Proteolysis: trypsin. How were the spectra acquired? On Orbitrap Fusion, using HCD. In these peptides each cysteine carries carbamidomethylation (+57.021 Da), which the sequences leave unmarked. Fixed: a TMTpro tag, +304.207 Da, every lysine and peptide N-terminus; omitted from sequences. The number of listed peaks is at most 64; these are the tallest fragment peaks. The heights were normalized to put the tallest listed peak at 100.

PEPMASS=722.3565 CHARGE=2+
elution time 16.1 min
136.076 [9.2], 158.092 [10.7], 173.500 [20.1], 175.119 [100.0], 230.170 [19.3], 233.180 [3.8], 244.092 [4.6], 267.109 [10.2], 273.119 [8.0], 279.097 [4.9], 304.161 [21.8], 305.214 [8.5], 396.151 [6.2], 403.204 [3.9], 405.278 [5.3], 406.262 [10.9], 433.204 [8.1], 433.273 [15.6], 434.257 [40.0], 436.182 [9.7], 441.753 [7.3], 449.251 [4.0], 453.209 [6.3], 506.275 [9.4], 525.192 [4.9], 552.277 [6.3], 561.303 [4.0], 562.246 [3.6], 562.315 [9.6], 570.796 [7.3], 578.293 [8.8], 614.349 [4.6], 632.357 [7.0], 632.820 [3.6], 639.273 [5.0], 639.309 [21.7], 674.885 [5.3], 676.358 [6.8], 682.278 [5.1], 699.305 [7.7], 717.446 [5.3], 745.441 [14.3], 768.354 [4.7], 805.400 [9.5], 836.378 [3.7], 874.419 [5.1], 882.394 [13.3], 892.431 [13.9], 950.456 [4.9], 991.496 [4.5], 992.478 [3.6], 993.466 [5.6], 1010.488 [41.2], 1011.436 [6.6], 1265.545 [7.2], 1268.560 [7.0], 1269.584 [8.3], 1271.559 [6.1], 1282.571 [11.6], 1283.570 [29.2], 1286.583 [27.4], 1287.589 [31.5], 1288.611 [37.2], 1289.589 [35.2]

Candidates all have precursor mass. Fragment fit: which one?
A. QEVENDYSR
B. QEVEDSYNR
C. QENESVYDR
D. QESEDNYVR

C
Matched fragment ions of the b and y series: 6 for A, 7 for B, 14 for C and 6 for D.

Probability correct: 0.99
Matched peaks: {"175.119": "y1", "453.209": "y3", "552.277": "y4", "639.309": "y5", "768.354": "y6", "882.394": "y7", "1011.436": "y8", "433.273": "b1", "562.315": "b2", "676.358": "b3", "805.400": "b4", "892.431": "b5", "991.496": "b6", "1269.584": "b8", "158.092": "y1-NH3", "273.119": "y2-NH3", "436.182": "y3-NH3", "874.419": "b5-H2O", "405.278": "a1", "136.076": "immonium Y", "305.214": "whole tag"}